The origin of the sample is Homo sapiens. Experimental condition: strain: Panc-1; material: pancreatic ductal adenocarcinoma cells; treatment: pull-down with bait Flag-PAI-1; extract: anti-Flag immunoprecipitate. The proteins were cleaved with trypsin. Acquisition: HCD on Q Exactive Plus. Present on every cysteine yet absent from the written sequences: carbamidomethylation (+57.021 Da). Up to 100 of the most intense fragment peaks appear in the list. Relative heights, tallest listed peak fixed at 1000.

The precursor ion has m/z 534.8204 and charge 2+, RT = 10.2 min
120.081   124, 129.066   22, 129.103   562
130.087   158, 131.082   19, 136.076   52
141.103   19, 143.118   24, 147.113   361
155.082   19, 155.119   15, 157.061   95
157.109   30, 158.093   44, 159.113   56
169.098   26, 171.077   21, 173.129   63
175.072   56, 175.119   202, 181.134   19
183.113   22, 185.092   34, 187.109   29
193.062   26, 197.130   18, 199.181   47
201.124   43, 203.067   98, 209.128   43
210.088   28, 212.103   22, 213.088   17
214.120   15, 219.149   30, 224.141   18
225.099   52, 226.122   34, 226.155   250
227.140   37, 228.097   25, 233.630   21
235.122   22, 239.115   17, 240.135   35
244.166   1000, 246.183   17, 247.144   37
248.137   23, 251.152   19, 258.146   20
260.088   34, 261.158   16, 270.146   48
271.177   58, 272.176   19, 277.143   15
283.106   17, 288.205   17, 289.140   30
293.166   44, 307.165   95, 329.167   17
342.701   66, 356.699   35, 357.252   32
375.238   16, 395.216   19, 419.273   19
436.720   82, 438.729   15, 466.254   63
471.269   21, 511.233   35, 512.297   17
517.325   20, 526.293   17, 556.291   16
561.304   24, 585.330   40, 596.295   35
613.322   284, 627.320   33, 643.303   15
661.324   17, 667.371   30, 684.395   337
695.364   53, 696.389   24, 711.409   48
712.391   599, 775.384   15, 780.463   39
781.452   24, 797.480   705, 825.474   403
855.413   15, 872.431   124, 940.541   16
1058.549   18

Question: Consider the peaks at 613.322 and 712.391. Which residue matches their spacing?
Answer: The gap comes to 99.069. The residue that fits is valine (V), residue mass 99.068.

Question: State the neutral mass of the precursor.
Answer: In daltons, 1067.626, from (m/z − 1.00728) × 2.

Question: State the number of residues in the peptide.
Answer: 9 residues in total.

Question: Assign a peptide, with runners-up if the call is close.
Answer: RHTAFVIPK [very strong, 99%]

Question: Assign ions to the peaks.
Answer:
- y1, 147.113
- y2, 244.166
- y3, 357.252
- b3, 395.216
- b4, 466.254
- b4²⁺, 233.630
- b5, 613.322
- b5²⁺, 307.165
- b6, 712.391
- b6²⁺, 356.699
- b7, 825.474
- y1-H2O, 129.103
- y1-NH3, 130.087
- y2-H2O, 226.155
- y2-NH3, 227.140
- b2-NH3, 277.143
- b5-NH3, 596.295
- b6-NH3, 695.364
- a5, 585.330
- a6, 684.395
- a7, 797.480
- int(FV-CO), 219.149
- int(HT), 239.115
- int(FV), 247.144
- F immonium, 120.081

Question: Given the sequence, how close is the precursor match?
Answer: The calculated value is m/z 534.8193, and the resulting error is +2.1 ppm.

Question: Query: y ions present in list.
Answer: y1, y2 and y3.

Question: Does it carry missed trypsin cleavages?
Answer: Missed cleavages: 1; C-terminal to R1.

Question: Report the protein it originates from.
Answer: Small ribosomal subunit protein uS9m (MRPS9, P82933), residues 50 to 58.